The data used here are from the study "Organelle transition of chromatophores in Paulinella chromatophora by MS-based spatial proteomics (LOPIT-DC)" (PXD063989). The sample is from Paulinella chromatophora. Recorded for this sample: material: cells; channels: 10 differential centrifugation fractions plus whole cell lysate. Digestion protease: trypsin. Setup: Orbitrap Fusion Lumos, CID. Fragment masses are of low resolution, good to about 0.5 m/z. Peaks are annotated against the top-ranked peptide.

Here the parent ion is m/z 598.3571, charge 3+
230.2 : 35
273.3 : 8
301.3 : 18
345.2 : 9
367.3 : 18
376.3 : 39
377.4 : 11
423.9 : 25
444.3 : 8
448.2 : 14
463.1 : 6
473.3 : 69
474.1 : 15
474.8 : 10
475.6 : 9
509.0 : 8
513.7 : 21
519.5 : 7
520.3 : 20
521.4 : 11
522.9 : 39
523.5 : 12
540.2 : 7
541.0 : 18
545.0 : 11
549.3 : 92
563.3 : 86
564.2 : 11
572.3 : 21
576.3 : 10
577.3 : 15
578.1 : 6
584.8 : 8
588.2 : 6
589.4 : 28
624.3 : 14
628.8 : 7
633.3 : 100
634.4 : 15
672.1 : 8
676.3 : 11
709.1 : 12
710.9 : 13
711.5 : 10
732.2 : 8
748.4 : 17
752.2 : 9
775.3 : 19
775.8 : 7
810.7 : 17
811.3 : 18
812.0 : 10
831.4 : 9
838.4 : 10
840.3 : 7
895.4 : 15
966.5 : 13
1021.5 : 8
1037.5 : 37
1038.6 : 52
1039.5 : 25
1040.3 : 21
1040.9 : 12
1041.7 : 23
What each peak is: 376.3: y1, 367.3: y2++, 423.9: y3++, 473.3: y4++, 522.9: y5++, 710.9: y8++, 775.8: y9++, 811.3: y10++, 732.2: b7-NH3, 377.4: y1 isotope
Proposed peptide: TAAENDFVVLK[+229.1629]K[+229.1629] [almost certain, 99%]
Mods: a TMT 6/10/11-plex tag on K11 and a TMT 6/10/11-plex tag on K12; Elemental formula: C76[13C]8H139N17[15N]2O23; Theoretical neutral mass: 1792.0500 Da; Precursor error: -0.3 ppm; Matched intensity: 20%; Cleavages seen: 8 of 11; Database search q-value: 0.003; Order taken from the database: T1-A2, N5-F7